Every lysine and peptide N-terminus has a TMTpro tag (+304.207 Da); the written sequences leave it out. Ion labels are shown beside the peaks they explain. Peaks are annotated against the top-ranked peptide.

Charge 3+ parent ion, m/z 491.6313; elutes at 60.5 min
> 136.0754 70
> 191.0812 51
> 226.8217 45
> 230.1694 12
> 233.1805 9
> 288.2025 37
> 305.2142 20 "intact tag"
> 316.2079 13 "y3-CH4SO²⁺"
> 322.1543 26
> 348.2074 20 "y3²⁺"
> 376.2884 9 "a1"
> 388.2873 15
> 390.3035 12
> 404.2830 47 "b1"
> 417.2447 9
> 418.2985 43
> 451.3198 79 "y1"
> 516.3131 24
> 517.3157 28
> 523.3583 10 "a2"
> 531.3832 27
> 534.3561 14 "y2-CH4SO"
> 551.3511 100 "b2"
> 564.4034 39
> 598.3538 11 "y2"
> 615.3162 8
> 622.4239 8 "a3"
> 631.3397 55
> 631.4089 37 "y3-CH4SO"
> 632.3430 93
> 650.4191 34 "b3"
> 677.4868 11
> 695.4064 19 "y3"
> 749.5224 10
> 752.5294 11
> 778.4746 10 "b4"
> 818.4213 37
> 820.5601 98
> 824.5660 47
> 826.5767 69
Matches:
  VFVQPM(ox)K (0.99)
Modifications: oxidation on M6
Formula: C56[13C]14H115N11[15N]4O16S
Calculated monoisotopic mass: 1471.8718 Da
Precursor mass error: +0.2 ppm
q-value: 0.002
Measured neutral mass: 1471.872 Da

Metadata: Digestion protease: trypsin. Run on Orbitrap Fusion Lumos.